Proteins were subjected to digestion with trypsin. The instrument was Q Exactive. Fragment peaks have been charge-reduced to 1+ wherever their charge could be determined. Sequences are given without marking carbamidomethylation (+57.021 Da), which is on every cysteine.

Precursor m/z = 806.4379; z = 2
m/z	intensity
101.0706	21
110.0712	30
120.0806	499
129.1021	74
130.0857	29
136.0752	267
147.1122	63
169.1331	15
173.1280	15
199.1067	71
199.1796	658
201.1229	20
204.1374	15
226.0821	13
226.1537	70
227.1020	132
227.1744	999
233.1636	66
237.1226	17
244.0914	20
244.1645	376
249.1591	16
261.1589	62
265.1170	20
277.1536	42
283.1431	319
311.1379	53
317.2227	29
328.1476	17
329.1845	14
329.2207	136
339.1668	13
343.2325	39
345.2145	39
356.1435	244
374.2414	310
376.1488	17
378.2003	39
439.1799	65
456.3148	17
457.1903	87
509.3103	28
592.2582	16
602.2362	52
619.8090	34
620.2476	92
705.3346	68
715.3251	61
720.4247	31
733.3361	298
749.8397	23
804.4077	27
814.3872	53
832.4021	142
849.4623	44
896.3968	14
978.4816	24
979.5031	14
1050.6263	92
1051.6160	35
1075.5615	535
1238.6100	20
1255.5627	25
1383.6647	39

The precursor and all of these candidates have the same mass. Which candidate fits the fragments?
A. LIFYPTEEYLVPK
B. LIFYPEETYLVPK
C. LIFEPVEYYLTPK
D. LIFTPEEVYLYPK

(B)

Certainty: high
Fragment ions:
mz,ion
120.0806,immonium F
129.1021,y1-H2O
130.0857,y1-NH3
136.0752,immonium Y
147.1122,y1
199.1067,internal PE-CO
199.1796,a2
226.1537,y2-H2O
227.1020,internal PE
227.1744,b2
233.1636,internal IF-CO
237.1226,internal TY-CO
244.1645,y2
249.1591,internal YL-CO
261.1589,internal IF
265.1170,internal TY
277.1536,internal YL
283.1431,internal FY-CO
311.1379,internal FY
343.2325,y3
356.1435,internal PEE
374.2414,b3
378.2003,internal TYL
456.3148,y4
457.1903,internal PEET
619.8090,y10 2+
720.4247,y6
733.3361,internal PEETYL
849.4623,y7
1075.5615,y9
1238.6100,y10